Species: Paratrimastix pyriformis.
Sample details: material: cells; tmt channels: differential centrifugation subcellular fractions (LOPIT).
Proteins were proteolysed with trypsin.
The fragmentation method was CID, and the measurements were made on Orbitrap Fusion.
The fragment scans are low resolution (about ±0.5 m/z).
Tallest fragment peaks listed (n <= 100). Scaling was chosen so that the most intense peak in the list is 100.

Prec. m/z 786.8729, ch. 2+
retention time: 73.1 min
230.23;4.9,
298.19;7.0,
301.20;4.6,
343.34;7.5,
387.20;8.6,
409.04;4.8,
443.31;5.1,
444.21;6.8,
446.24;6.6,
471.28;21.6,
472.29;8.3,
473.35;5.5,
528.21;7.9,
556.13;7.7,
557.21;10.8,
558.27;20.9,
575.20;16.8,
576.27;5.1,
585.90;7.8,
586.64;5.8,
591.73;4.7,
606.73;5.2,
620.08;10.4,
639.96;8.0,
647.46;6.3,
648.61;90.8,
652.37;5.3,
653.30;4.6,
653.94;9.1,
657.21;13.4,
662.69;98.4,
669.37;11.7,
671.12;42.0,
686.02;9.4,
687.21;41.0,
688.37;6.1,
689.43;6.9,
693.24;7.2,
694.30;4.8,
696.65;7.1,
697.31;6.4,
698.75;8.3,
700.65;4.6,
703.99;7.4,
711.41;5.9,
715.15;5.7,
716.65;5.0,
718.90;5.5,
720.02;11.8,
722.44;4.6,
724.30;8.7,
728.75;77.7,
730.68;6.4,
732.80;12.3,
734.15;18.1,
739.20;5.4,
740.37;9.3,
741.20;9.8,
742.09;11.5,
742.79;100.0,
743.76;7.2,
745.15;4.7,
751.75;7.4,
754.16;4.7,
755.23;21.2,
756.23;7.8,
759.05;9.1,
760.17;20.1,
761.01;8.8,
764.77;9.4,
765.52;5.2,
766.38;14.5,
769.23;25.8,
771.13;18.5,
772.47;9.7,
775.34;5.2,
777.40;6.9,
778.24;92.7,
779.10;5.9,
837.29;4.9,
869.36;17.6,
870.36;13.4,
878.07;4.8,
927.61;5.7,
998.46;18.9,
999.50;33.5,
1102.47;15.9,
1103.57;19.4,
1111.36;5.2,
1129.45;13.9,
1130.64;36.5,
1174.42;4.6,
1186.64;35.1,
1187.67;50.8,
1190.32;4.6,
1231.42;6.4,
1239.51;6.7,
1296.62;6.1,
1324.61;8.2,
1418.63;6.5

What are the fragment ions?
  387.20 y3
  444.21 y4
  575.20 y5
  1102.47 y10
  343.34 b1
  471.28 b3
  669.37 b5
  740.37 b6
  869.36 b7
  998.46 b8
  1129.45 b9
  1186.64 b10
  662.69 b11(2+)
  742.79 b12(2+)
  557.21 y5-18
  722.44 b6-18
  443.31 a3
  778.24 p-18(2+)
  472.29 b3 13C
  576.27 y5 13C

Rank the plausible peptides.
[TMT6plex]-LGAPTAEEMGHC[Carbamidomethyl]A
Certainty: 0.99